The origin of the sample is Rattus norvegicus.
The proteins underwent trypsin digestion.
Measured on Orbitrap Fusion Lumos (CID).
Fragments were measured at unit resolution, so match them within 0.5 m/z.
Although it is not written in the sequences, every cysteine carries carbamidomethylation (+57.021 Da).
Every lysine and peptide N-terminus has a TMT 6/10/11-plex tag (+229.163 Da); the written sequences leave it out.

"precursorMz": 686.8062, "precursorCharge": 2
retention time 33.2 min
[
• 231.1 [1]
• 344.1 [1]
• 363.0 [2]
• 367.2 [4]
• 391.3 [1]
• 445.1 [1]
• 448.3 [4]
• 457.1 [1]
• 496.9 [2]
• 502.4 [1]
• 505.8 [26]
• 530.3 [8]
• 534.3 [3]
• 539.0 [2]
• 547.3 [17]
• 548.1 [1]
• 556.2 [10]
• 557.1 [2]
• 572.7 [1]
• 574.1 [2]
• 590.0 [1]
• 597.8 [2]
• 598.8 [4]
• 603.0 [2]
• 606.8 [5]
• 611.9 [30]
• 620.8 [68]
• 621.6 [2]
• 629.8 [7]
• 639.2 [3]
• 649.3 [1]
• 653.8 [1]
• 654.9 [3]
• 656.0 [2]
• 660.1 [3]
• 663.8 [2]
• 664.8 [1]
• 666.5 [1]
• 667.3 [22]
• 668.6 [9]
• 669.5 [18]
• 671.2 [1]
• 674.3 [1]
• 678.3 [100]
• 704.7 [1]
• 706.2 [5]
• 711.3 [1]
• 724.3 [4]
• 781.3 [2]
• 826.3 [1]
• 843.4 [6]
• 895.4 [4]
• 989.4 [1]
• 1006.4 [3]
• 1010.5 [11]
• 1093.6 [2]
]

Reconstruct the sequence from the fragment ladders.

Neutral mass 1371.598 Da (precursor m/z 686.8062, 2+).

The y series is read from the C-terminus and starts from water plus a proton (19.018):
y(n) 363.0: +344.0 = residues left unassigned
y(n) 706.2: +343.2 = residues left unassigned
y(n) 843.4: +137.2 = H
y(n) 1006.4: +163.0 = Y
MH+ exceeds the last y ion by 366.2, corresponding to H with the terminal +229.16

b series read N-terminus first; origin at a proton (1.007):
b1 367.2: +366.2 = H with the terminal +229.16
b2 530.3: +163.1 = Y
b3 667.3: +137.0 = H
b4 724.3: +57.0 = G
b5 781.3: +57.0 = G
b6 895.4: +114.1 = N
b7 1010.5: +115.1 = D
Delta (MH+ - H2O - last b): 344.1 = residues left unassigned

That gives HYHGGND[344.0 Da]; these steps do not settle the rest.

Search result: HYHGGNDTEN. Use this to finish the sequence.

TEN accounts for the 344.0 gap (calc. 344.133).
Its calculated mass is 1371.601 Da, and the precursor gives 1371.598.

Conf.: 0.99
Ions assigned: 363.0 -> y(3); 367.2 -> b(1); 448.3 -> b(6) 2+; 505.8 -> b(7) 2+; 530.3 -> b(2); 547.3 -> b(8)-H2O 2+; 556.2 -> b(8) 2+; 574.1 -> y(5)-H2O; 611.9 -> b(9)-H2O 2+; 620.8 -> b(9) 2+; 639.2 -> a(3); 667.3 -> b(3); 678.3 -> parent-H2O 2+; 706.2 -> y(7); 724.3 -> b(4); 781.3 -> b(5); 843.4 -> y(8); 895.4 -> b(6); 1006.4 -> y(9); 1010.5 -> b(7)